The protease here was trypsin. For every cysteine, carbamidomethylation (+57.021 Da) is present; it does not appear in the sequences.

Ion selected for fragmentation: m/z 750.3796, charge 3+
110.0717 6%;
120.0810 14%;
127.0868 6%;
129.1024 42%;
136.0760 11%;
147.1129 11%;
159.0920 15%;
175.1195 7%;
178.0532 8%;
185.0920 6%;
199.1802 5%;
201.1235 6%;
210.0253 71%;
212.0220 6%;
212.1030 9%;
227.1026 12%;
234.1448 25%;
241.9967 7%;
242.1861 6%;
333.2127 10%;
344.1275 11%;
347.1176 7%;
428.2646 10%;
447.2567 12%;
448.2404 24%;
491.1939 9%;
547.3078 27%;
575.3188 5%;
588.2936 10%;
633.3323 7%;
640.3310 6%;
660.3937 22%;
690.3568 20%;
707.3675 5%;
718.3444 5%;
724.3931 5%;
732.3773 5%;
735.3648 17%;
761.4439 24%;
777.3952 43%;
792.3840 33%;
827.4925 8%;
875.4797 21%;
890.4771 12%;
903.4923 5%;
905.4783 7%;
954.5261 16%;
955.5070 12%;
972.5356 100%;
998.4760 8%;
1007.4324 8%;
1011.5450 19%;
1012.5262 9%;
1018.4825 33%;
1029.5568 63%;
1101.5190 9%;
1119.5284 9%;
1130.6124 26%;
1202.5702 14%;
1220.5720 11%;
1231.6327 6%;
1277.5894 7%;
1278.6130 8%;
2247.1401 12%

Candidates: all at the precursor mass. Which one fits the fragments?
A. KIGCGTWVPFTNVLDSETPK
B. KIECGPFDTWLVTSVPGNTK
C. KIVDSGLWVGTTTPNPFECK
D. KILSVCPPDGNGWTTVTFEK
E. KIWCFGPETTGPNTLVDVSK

Answer: E (KIWCFGPETTGPNTLVDVSK).

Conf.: almost certain
Fragment annotation: 120.0810 is immonium F, 129.1024 is y(1)-H2O, 147.1129 is y(1), 159.0920 is immonium W, 212.1030 is internal-PN, 227.1026 is internal-PE, 234.1448 is y(2), 242.1861 is b(2), 333.2127 is y(3), 347.1176 is internal-WC, 428.2646 is b(3), 448.2404 is y(4), 547.3078 is y(5), 588.2936 is b(4), 640.3310 is internal-PNTLVD, 660.3937 is y(6), 707.3675 is a(5), 718.3444 is b(5)-NH3, 735.3648 is b(5), 761.4439 is y(7), 792.3840 is b(6), 875.4797 is y(8), 954.5261 is y(9)-H2O, 955.5070 is y(9)-NH3, 972.5356 is y(9), 1011.5450 is y(10)-H2O, 1012.5262 is y(10)-NH3, 1018.4825 is b(8), 1029.5568 is y(10), 1101.5190 is b(9)-H2O, 1119.5284 is b(9), 1130.6124 is y(11), 1202.5702 is b(10)-H2O, 1220.5720 is b(10), 1277.5894 is b(11)